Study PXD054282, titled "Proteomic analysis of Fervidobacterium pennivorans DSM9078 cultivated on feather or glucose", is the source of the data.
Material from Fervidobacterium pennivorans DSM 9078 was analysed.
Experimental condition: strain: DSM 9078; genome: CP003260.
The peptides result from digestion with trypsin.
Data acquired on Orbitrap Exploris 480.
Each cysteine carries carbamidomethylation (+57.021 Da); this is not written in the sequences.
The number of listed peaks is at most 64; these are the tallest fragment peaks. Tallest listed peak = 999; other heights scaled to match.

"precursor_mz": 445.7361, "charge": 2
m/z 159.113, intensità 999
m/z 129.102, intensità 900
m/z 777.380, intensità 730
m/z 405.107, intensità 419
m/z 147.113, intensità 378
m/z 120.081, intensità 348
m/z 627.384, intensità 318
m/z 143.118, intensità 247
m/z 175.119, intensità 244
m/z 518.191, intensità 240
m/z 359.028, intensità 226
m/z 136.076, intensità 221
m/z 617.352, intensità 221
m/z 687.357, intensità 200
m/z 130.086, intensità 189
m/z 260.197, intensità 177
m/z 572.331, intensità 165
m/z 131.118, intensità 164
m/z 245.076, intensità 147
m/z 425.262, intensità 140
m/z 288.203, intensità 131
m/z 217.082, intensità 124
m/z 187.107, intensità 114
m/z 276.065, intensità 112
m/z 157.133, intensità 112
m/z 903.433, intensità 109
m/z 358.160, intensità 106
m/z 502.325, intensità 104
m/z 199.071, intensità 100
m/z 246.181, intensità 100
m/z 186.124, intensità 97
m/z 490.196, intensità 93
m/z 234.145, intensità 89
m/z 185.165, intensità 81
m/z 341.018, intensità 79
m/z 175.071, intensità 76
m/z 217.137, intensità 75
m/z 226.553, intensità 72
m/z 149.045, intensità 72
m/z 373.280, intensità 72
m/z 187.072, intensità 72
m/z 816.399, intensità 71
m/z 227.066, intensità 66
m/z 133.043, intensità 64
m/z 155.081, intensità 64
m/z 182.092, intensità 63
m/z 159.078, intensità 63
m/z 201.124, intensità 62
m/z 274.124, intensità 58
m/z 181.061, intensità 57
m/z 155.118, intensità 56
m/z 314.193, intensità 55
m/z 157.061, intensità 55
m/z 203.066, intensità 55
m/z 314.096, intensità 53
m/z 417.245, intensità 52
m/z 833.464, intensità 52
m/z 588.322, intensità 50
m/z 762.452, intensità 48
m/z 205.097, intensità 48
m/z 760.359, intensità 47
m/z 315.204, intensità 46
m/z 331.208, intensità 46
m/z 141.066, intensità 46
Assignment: ICDEILK
Estimated probability: 0.95
Elemental formula: C38H67N9O13S
Precursor mass error: -0.3 ppm
Intensity explained: 38%
From protein: Tm0771-like C-terminal domain-containing protein (Ferpe_0211, H9UA19)
Position in protein: 248-254
Protein's organism: Fervidobacterium pennivorans
Order taken from the database: none
Marked peaks:
129.102  y1-H2O
130.086  y1-NH3
133.043  immonium C(cam)
147.113  y1
260.197  y2
274.124  b2
358.160  internal DEI
373.280  y3
405.107  internal CDE
490.196  a4
502.325  y4
518.191  b4
617.352  y5
760.359  y6-NH3
777.380  y6